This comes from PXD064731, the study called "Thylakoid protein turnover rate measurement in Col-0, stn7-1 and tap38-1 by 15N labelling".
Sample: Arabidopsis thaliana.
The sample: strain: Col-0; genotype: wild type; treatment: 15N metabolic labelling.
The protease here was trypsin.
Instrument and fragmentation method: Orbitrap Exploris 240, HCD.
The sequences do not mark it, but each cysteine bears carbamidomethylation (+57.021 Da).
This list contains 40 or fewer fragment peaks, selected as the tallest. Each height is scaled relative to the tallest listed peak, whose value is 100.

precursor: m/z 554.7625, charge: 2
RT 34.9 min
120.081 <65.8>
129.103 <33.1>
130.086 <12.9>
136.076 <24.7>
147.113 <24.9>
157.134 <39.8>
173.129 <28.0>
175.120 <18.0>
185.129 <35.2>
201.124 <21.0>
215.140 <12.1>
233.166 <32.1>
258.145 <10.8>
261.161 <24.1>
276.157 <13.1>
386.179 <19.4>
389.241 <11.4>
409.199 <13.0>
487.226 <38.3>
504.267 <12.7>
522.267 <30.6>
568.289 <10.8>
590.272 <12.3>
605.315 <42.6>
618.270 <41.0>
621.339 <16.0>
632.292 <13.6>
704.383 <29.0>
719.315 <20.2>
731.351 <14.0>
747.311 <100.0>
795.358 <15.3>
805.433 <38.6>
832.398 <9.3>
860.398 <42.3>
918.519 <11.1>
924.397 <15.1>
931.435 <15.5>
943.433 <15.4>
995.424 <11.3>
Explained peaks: 175.120 y1 +R; 632.292 y4 +FM[Oxidation]Y; 795.358 y5 +Y; 924.397 y6 +E; 995.424 y7 +A; 185.129 b2 +LA; 568.289 y4-CH4SO; 731.351 y5-CH4SO; 860.398 y6-CH4SO; 931.435 y7-CH4SO; 157.134 a2; 120.081 immonium F; 136.076 immonium Y
Proposed sequence: LAEYFM[Oxidation]YR
Confidence in the match: probable
Alternatives: none
Modifications: oxidation on M6
Elemental formula: C52H73N11O14S
Calculated monoisotopic mass: 1107.5059 Da
Mass error: +4.1 ppm
Matched intensity: 32%
Species: Arabidopsis thaliana
Specificity: one end was not made by the enzyme